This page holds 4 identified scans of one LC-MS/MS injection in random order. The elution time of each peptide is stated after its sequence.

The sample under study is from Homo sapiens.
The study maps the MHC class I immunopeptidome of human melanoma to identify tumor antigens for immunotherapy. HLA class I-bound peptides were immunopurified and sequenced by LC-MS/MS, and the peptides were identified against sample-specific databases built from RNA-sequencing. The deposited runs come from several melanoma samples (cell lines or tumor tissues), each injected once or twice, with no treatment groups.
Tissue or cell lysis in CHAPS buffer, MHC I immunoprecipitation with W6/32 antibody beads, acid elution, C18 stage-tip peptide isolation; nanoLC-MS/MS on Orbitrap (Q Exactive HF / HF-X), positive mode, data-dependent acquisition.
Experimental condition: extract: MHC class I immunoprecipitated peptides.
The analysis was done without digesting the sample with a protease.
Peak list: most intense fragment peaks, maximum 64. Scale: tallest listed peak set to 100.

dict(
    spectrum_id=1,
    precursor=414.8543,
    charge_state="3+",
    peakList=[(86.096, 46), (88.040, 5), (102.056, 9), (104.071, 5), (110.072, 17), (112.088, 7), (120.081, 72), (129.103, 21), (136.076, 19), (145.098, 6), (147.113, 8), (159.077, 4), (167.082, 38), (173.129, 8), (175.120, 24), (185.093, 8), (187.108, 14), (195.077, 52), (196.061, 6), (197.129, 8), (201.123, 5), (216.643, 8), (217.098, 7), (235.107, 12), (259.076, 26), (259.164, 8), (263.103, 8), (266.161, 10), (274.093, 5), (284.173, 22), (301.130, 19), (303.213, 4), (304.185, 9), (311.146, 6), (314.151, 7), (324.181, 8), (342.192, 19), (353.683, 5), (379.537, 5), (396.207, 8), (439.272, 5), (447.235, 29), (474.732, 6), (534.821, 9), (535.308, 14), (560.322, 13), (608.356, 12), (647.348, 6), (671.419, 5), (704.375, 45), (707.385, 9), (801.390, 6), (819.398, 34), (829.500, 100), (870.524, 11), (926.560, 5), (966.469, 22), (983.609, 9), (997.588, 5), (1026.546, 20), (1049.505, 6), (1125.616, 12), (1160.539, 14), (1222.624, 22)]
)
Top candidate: EM[Oxidation]FDGSLYHK (99%)
Fragment matches:
mz,ion
86.096,Imm-L/I
88.040,Imm-D
102.056,a_1+
110.072,Imm-H
120.081,Imm-F
129.103,y_1-H2O+
136.076,Imm-Y
147.113,y_1+
259.076,b_2-H2O+
266.161,y_2-H2O+
284.173,y_2+
324.181,y_5++
447.235,y_3+
474.732,y_8-H2O++
560.322,y_4+
647.348,y_5+
704.375,y_6+
801.390,y_7-H2O+
819.398,y_7+
966.469,y_8+
1049.505,y_9-CH4SO+
tR = 42.3 min

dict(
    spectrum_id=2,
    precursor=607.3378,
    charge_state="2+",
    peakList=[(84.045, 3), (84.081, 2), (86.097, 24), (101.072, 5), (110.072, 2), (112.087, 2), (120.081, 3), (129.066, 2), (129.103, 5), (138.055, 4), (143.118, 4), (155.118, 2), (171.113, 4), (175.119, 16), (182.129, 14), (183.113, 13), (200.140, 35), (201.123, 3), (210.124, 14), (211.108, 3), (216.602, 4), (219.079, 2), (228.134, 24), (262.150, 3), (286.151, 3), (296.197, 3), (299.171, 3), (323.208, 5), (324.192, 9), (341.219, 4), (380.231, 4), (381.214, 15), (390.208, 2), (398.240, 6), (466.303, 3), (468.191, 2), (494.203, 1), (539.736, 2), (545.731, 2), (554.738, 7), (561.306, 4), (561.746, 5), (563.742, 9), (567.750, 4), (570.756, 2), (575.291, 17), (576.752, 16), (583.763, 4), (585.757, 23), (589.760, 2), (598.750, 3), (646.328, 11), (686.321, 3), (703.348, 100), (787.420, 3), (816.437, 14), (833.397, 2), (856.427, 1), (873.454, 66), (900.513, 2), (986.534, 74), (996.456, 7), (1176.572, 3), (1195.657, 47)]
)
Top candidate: QVIGIGAGQQSR (99%)
Fragment matches:
mz,ion
84.045,Imm-Q-NH3
86.097,Imm-L/I
101.072,a_1+
112.087,Imm-R-NH3
129.066,internal GA
143.118,internal IG-CO
171.113,internal IG
175.119,y_1+
200.140,a_2+
210.124,b_2-H2O+
211.108,b_2-NH3+
228.134,b_2+
262.150,y_2+
299.171,internal GIGA
323.208,b_3-H2O+
324.192,b_3-NH3+
341.219,b_3+
380.231,b_4-H2O+
381.214,b_4-NH3+
390.208,y_3+
398.240,b_4+
575.291,y_5+
646.328,y_6+
686.321,y_7-NH3+
703.348,y_7+
816.437,y_8+
856.427,y_9-NH3+
873.454,y_9+
986.534,y_10+
tR = 43.7 min

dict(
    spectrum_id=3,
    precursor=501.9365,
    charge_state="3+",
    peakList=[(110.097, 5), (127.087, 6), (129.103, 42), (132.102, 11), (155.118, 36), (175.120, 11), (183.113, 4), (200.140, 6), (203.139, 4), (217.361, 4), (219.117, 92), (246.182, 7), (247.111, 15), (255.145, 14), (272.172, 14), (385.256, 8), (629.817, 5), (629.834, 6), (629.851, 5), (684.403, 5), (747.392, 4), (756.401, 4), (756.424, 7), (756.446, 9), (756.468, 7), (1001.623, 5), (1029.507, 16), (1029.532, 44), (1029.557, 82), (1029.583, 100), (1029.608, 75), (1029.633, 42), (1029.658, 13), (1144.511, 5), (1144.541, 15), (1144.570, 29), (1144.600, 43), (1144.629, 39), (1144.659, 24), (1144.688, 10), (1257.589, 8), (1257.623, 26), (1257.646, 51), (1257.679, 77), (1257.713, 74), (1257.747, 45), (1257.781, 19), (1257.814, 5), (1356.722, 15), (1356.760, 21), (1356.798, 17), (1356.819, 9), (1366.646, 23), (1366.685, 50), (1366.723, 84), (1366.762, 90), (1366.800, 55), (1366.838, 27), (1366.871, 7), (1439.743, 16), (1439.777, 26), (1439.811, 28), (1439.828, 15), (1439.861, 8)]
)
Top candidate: M[Oxidation]VIDSRNSSILPR (99%)
Fragment matches:
mz,ion
175.120,y_1+
183.113,b_2-CH4SO+
219.117,a_2+
247.111,b_2+
255.145,y_2-NH3+
272.172,y_2+
385.256,y_3+
1029.583,y_9+
1144.600,y_10+
1356.760,y_12+
tR = 49.6 min

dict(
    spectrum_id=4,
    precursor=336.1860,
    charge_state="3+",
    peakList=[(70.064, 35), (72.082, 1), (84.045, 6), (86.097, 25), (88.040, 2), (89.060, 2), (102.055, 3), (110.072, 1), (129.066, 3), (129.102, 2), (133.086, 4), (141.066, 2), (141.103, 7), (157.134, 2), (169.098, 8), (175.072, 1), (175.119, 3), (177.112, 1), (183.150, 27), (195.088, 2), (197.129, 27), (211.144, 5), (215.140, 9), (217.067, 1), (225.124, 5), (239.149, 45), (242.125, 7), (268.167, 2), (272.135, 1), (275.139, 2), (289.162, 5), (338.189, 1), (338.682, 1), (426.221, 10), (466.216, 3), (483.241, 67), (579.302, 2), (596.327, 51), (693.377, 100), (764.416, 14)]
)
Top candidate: ELAPIGHNR (99%)
Fragment matches:
mz,ion
70.064,Imm-P
84.045,Imm-E-H2O
86.097,Imm-L/I
102.055,a_1+
110.072,Imm-H
141.103,internal AP-CO
169.098,internal AP
175.119,y_1+
183.150,internal PI-CO
195.088,internal GH
211.144,internal PI
215.140,a_2+
225.124,b_2-H2O+
242.125,y_4++
268.167,internal PIG
272.135,y_2-NH3+
289.162,y_2+
338.682,y_6-NH3++
426.221,y_3+
466.216,y_4-NH3+
483.241,y_4+
579.302,y_5-NH3+
596.327,y_5+
693.377,y_6+
764.416,y_7+
tR = 30.9 min